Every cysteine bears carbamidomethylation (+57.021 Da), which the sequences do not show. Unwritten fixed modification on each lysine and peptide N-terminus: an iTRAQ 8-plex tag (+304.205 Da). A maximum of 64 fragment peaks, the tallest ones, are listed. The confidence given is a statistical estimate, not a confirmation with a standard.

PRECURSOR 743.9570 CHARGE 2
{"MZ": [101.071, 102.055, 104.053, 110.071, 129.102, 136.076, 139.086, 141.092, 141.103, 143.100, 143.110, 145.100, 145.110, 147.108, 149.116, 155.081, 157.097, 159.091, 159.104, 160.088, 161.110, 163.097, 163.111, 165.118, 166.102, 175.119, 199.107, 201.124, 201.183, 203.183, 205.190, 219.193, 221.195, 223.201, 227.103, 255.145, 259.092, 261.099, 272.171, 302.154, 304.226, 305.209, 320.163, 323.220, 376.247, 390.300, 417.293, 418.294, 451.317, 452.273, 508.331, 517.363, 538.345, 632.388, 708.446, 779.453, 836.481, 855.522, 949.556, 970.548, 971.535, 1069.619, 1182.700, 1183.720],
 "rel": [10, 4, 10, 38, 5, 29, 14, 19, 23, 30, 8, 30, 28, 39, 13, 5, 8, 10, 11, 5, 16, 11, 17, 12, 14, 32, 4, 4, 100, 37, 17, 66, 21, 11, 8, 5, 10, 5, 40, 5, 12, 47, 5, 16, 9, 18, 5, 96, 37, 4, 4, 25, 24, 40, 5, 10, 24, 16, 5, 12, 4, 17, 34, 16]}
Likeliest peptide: LVDFGISK (0.50); or LVDFGLSK (0.50)
These differ only by I and L, which have the same mass.
Measured neutral mass: 1485.899 Da
Labelled peaks for the leading candidate: 451.317 y1; 538.345 y2; 708.446 y4; 855.522 y5; 970.548 y6; 1069.619 y7; 418.294 b1; 517.363 b2; 632.388 b3; 779.453 b4; 836.481 b5; 949.556 b6; 390.300 a1; 305.209 whole tag

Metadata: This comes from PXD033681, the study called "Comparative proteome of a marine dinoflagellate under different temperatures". organism=Prorocentrum donghaiense. Sample conditions: material: cells; medium: K medium in filtered seawater (30 psu); itraq mix: 19, 22, 25 and 28 °C, two biological replicates each. Proteolysis was carried out with trypsin. Run on Q Exactive, fragmented with HCD.